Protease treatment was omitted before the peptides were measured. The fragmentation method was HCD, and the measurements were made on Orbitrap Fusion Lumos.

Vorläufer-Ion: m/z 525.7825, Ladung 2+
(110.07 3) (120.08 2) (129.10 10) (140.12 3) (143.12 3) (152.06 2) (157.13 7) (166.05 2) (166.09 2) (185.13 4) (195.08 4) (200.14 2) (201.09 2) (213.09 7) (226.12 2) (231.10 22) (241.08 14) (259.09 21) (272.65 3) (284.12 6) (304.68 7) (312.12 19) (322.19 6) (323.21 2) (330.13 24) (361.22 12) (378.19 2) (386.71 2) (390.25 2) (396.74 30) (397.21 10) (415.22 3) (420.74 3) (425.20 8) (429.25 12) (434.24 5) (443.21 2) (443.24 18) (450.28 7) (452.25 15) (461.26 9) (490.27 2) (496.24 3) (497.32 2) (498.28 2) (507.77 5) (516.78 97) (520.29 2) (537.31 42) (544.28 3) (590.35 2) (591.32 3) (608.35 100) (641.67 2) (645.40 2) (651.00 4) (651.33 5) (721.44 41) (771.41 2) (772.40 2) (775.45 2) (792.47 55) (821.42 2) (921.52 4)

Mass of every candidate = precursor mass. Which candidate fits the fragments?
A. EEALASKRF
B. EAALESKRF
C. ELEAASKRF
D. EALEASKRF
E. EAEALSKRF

Option A. The b and y ions that match come to 16 for A, 8 for B, 10 for C, 11 for D and 11 for E.

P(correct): 99%
Fragment annotation: y5 at 608.35 | p-H2O 2+ at 516.78 | y7 at 792.47 | y4 at 537.31 | y6 at 721.44 | y7 2+ at 396.74 | b3 at 330.13 | a2 at 231.10 | b2 at 259.09 | b3-H2O at 312.12 | b8 2+ at 443.24 | y8-H2O 2+ at 452.25 | b2-H2O at 241.08 | y6 2+ at 361.22 | y8 2+ at 461.26 | b4-H2O at 425.20 | y5 2+ at 304.68 | y3 at 450.28 | int. AL-CO at 157.13 | y2 at 322.19 | b8-H2O 2+ at 434.24 | int. AL at 185.13 | y8 at 921.52 | y5-NH3 at 591.32 | b5-H2O at 496.24 | a4 at 415.22 | int. EA at 201.09 | b4 at 443.21 | y5-H2O at 590.35 | imm(F) at 120.08 | y7-NH3 at 775.45 | y4-NH3 at 520.29 | y1 at 166.09